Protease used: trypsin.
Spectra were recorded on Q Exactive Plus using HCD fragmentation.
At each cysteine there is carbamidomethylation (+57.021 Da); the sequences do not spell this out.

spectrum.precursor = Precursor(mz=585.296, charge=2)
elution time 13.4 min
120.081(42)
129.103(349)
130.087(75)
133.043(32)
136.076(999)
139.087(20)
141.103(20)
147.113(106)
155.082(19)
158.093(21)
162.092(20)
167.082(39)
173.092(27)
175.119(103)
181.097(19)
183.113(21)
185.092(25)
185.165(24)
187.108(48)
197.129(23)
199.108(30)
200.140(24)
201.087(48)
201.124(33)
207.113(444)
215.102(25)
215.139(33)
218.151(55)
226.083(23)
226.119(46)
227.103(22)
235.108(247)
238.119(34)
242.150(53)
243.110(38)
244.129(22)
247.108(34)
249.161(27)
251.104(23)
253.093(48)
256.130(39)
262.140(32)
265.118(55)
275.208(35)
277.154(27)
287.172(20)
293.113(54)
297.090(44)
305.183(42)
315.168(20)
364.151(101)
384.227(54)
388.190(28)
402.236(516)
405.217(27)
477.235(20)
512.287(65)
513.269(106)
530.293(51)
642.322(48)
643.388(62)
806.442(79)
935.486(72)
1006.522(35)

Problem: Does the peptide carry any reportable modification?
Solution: No.

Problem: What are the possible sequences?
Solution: YAEYLQPSAK
How sure: high, 99%

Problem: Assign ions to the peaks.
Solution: 129.103 (y1-H2O), 130.087 (y1-NH3), 136.076 (immonium Y), 147.113 (y1), 167.082 (internal-PS-H2O), 173.092 (internal-AE-CO), 185.092 (internal-PS), 200.140 (y2-H2O), 201.087 (internal-AE), 201.124 (y2-NH3), 207.113 (a2), 218.151 (y2), 226.119 (internal-QP), 235.108 (b2), 238.119 (internal-PSA-H2O), 242.150 (internal-LQ), 249.161 (internal-YL-CO), 256.130 (internal-PSA), 265.118 (internal-EY-CO), 277.154 (internal-YL), 287.172 (y3-H2O), 293.113 (internal-EY), 305.183 (y3), 364.151 (b3), 384.227 (y4-H2O), 402.236 (y4), 405.217 (internal-YLQ), 477.235 (internal-AEYL), 512.287 (y5-H2O), 513.269 (y5-NH3), 530.293 (y5), 806.442 (y7), 935.486 (y8), 1006.522 (y9)